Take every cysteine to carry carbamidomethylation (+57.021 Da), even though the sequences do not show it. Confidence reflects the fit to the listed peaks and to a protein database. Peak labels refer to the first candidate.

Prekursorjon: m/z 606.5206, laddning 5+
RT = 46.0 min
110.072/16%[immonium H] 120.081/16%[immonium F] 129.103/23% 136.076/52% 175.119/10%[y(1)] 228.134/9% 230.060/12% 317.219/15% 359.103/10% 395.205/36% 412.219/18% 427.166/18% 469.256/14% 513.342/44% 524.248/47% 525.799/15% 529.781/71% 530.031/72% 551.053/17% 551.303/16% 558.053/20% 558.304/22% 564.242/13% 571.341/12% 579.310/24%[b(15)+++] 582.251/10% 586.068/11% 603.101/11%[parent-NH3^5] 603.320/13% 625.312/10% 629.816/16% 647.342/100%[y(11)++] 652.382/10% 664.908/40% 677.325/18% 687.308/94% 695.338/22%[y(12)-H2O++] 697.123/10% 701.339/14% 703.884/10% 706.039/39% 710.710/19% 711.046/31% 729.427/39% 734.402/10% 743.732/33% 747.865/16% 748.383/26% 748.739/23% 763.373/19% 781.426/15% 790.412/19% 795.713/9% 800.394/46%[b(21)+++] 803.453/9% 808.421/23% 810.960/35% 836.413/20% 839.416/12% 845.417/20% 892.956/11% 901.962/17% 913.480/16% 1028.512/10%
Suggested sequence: TIRGQMILFHPNNVNLGVSCFLDQVR (tentative)
Precursor neutral mass: 3027.567 Da

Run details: Organism: Homo sapiens. Ion dissociation was performed by HCD.